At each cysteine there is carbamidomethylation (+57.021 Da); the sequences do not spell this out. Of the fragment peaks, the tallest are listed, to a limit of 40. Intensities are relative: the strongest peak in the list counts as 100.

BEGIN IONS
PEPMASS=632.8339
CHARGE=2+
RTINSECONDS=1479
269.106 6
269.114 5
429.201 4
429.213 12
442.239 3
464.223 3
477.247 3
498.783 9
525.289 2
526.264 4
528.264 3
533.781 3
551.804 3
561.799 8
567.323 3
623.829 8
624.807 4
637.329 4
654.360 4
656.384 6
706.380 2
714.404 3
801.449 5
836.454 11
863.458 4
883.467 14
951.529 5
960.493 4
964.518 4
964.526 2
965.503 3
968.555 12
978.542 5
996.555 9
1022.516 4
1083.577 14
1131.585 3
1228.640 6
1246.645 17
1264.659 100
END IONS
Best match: KNGEPKQTISY (high)
Elemental formula: C55H89N15O19
Monoisotopic mass: 1263.6459 Da
Mass error: +5.8 ppm
Fragment matches: y2 269.11, b4 429.21, b8^2+ 442.24, b9^2+ 498.78, b5 526.26, b10-NH3^2+ 533.78, p-H2O^2+ 623.83, b6-NH3 637.33, b6 654.36, y7 836.45, b8 883.47, y8 965.50, a9 968.56, b9-H2O 978.54, b9 996.56, y9 1022.52, b10 1083.58, p 1264.66

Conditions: The sample under study is from Arabidopsis thaliana. Proteins were proteolysed with chymotrypsin.